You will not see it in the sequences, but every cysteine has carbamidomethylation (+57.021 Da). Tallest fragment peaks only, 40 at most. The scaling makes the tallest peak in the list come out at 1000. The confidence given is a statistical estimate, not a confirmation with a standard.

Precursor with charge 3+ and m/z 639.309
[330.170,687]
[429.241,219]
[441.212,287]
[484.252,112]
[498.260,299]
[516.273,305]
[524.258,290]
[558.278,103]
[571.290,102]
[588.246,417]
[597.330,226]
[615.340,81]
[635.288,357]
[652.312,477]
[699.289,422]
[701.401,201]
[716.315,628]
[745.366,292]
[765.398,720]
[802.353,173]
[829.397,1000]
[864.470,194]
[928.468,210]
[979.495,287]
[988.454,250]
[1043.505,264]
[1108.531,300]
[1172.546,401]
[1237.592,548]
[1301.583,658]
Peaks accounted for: 441.212 [y3 +FM(ox)K], 588.246 [y4 +M(ox)], 716.315 [y5 +Q], 829.397 [y6 +L], 928.468 [y7 +V], 1043.505 [y8 +D], 1172.546 [y9 +E], 1301.583 [y10 +E], 516.273 [b5], 615.340 [b6 +V], 988.454 [b9 +EED], 524.258 [y4-CH4SO], 652.312 [y5-CH4SO], 699.289 [y5-NH3], 765.398 [y6-CH4SO], 864.470 [y7-CH4SO], 979.495 [y8-CH4SO], 1237.592 [y10-CH4SO], 498.260 [b5-H2O], 597.330 [b6-H2O], 330.170 [int SEL]
Matches:
  SVSELVEEDVLQM(ox)FM(ox)K	0.99
PTMs: oxidation on M13 and oxidation on M15
Molecular formula: C82H134N18O30S2
Explained intensity: 82%
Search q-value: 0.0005
Precursor neutral mass: 1914.905 Da
Order taken from the database: S1-L5, F14-K16

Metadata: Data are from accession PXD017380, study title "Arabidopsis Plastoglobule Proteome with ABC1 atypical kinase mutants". Organism of origin: Arabidopsis thaliana. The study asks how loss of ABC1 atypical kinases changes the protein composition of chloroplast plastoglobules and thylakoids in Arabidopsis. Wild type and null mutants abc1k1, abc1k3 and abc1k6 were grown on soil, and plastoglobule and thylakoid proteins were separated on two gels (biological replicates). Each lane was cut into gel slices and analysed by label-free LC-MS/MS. Digestion protease: trypsin. Spectrometer: Q Exactive.